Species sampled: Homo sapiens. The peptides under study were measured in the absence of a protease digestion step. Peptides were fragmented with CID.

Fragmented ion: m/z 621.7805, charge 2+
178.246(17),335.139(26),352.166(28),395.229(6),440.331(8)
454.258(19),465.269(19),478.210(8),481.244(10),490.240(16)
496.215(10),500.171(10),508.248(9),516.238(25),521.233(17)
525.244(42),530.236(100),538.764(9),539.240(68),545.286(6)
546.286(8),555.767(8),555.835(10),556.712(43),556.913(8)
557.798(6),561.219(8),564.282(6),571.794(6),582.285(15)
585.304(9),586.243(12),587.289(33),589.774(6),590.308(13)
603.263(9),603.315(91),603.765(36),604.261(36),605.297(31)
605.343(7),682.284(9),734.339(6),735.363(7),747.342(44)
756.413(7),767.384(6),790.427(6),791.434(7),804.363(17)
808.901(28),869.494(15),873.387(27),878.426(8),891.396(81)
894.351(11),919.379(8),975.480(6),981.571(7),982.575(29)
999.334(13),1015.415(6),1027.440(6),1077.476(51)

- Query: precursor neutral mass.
  That works out to 1241.546 Da: (m/z − 1.00728) × 2.

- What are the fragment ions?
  {"y_2": 352.17, "y_4-H2O": 478.21, "b_4": 490.24, "y_4": 496.22, "b_5-NH3": 530.24, "b_10^2": 539.24, "b_7": 747.34, "b_8": 804.36, "b_9-H2O": 873.39, "b_9": 891.40, "y_9": 1015.42, "b_10": 1077.48}

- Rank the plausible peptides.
  ARFDGAEGSWF
Probability: 99%
Runners-up: none found

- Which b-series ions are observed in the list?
  b4, b7, b8, b9 and b10.

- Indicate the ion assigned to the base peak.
  The peak at m/z 530.236 is b_5-NH3: the first 5 residues (ARFDG), charge 1+ after loss of ammonia.

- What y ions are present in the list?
  y2, y4 and y9.

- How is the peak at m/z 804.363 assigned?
  Peak at m/z 804.363, assigned b_8: the first 8 residues (ARFDGAEG), charge 1+.